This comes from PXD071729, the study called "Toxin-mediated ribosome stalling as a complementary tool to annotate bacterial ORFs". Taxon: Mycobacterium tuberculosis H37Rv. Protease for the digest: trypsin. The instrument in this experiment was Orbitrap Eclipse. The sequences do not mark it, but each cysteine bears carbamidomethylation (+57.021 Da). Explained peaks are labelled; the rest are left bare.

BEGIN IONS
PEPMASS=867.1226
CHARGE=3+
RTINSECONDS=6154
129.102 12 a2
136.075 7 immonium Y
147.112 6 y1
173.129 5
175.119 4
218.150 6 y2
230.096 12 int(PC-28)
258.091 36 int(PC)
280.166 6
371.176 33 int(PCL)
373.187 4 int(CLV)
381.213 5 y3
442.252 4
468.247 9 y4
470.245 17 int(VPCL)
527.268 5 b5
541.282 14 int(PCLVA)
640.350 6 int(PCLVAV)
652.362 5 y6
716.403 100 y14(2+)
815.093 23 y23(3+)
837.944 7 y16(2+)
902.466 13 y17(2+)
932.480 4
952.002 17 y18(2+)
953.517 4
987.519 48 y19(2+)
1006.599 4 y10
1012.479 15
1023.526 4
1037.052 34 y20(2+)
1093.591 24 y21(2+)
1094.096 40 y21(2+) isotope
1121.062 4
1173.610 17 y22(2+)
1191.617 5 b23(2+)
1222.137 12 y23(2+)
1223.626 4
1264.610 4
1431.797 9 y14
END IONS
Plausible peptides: {"GVPCLVAVEQDPRGDGLALALSYAK": 0.99}
Chemical formula: C114H187N31O36S | Calculated monoisotopic mass: 2598.3476 Da | Bonds covered: 15 of 24 | Precursor neutral mass: 2598.346 Da